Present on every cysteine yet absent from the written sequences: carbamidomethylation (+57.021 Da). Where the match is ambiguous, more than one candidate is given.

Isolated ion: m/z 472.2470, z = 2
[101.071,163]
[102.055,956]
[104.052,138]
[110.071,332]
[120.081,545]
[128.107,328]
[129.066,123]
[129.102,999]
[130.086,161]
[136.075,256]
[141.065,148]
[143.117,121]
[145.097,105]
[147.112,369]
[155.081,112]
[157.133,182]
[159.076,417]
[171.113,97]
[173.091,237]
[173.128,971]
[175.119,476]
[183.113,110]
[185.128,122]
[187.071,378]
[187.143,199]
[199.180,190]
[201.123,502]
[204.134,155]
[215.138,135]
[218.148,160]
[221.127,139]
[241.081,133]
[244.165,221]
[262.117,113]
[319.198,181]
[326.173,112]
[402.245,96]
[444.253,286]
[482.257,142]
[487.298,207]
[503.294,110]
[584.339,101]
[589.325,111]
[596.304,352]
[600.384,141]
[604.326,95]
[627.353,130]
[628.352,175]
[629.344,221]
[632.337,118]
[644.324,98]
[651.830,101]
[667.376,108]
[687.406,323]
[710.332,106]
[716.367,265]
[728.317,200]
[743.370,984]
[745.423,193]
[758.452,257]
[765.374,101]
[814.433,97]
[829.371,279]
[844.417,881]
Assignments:
- 147.112: y1 +K
- 218.148: y2 +A
- 319.198: y3 +T
- 482.257: y4 +Y
- 596.304: y5 +N
- 743.370: y6 +F
- 844.417: y7 +T
- 201.123: b2 +VT
- 129.102: y1-H2O
- 130.086: y1-NH3
- 183.113: b2-H2O
- 173.128: a2
- 120.081: immonium F
- 136.075: immonium Y
Leading candidate: VTFNYTAK
Est. probability: 0.99
Alternative assignments: none close
Chemical formula: C44H66N10O13
Intensity explained: 40%
Bond coverage: 7 of 7
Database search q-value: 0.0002

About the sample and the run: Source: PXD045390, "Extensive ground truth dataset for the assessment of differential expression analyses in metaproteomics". The digesting enzyme was trypsin. Recorded with HCD fragmentation (instrument: Orbitrap Exploris 480).